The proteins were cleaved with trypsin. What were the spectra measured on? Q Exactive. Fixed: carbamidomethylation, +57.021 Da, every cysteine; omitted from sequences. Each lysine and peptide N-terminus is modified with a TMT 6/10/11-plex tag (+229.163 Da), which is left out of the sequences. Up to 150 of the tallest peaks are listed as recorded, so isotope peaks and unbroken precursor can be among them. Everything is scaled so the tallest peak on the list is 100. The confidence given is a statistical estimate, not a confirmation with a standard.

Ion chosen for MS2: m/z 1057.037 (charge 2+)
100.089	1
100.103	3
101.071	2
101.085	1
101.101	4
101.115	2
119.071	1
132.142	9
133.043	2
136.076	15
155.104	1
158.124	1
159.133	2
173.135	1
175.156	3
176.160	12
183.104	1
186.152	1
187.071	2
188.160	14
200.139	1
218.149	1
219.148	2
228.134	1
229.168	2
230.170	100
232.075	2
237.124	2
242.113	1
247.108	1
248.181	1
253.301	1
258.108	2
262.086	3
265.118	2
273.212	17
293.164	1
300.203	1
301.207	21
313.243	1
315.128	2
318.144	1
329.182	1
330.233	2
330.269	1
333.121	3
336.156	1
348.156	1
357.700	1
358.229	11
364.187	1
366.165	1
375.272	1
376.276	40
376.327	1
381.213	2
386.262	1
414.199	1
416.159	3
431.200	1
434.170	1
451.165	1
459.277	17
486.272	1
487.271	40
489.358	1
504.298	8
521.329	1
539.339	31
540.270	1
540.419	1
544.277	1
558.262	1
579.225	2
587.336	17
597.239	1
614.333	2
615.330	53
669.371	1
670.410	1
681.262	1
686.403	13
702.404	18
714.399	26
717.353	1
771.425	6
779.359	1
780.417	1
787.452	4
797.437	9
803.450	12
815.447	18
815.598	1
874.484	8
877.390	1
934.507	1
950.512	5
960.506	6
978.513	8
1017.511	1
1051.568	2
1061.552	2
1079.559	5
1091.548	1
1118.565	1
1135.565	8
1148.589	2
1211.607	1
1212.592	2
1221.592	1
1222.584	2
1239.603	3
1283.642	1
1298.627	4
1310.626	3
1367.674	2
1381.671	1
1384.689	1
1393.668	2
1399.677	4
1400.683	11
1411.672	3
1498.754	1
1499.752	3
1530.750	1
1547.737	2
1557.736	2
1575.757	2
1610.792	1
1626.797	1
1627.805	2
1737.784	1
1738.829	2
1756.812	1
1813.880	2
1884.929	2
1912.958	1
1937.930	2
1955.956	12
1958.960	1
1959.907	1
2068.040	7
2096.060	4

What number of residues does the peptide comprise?
Number of residues: 14.

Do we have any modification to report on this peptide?
No, none.

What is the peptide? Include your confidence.
#1 AGEQVTYTCATYYK | confident

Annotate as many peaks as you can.
y(1): 376.276
y(2): 539.339
y(3): 702.404
y(4): 803.450
y(5): 874.484
y(7): 1135.565
y(8): 1298.627
y(9): 1399.677
y(10): 1498.754
y(11): 1626.797
b(1): 301.207
b(2): 358.229
b(3): 487.271
b(4): 615.330
b(5): 714.399
b(6): 815.447
b(7): 978.513
b(8): 1079.559
b(10): 1310.626
b(11): 1411.672
b(13): 1737.784
y(2)-18: 521.329
y(9)-18: 1381.671
y(12)-17: 1738.829
b(6)-18: 797.437
b(7)-18: 960.506
b(8)-18: 1061.552
b(11)-18: 1393.668
a(1): 273.212
a(2): 330.233
a(3): 459.277
a(4): 587.336
a(5): 686.403
a(6): 787.452
a(7): 950.512
a(8): 1051.568
GE internal: 187.071
QV-28 internal: 200.139
QV internal: 228.134
CA internal: 232.075
TY-28 internal: 237.124
TY-18 internal: 247.108
EQ internal: 258.108
TC internal: 262.086
TY internal: 265.118
GEQ internal: 315.128
ATY-18 internal: 318.144
QVT internal: 329.182
TCA internal: 333.121
ATY internal: 336.156
TYT-18 internal: 348.156
VTY internal: 364.187
TYT internal: 366.165
GEQV internal: 414.199
TCAT internal: 434.170
imm Q: 101.071
imm C(cam): 133.043
imm Y: 136.076
whole tag: 230.170

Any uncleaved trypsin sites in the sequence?
Count: 0.

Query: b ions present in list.
b1, b2, b3, b4, b5, b6, b7, b8, b10, b11 and b13.

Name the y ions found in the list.
y1, y2, y3, y4, y5, y7, y8, y9, y10 and y11.

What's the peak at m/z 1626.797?
Ion: y(11). m/z: 1626.797. Corresponds to the last 11 residues (QVTYTCATYYK), charge 1+.